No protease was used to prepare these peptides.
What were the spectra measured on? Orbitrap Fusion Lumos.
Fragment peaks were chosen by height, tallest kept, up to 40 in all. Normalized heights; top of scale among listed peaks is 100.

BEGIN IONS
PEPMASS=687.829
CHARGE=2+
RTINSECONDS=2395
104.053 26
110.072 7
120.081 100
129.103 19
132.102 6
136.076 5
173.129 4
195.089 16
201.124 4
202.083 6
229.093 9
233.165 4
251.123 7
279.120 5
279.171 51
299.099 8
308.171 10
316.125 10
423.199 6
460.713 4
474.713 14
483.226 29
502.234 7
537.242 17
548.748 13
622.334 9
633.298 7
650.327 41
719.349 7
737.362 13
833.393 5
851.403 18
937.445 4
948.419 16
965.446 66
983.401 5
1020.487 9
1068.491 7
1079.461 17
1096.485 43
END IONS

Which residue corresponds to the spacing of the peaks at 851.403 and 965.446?
The gap amounts to 114.043; the matching residue is asparagine (N) at residue mass 114.043.

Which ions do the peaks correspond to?
y1 132.102, y2 279.171, b2 195.089, b3 308.171, b4 423.199, b5 537.242, b6 650.327, b7 737.362, b8 851.403, b9 965.446, b9++ 483.226, b10 1096.485, b10++ 548.748, b6-NH3 633.298, b7-H2O 719.349, b8-H2O 833.393, b9-NH3 948.419, b9-NH3++ 474.713, b10-NH3 1079.461, a6 622.334, a9 937.445, a10 1068.491, internal-IS-CO 173.129, internal-IS 201.124, internal-SN 202.083, internal-NN 229.093, internal-SNN 316.125, imm M 104.053, imm H 110.072, imm F 120.081

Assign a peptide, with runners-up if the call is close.
GHLDNISNNMFL
Probability: 99%

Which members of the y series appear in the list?
y1 and y2.

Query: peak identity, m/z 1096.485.
The signal at m/z 1096.485 is annotated b10: the first 10 residues (GHLDNISNNM), charge 1+.

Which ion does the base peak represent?
m/z 120.081 represents imm F, namely the immonium ion of phenylalanine.

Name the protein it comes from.
Aconitate hydratase, mitochondrial (LOC103510188, A0A3Q0IZI1), residues 614 to 625.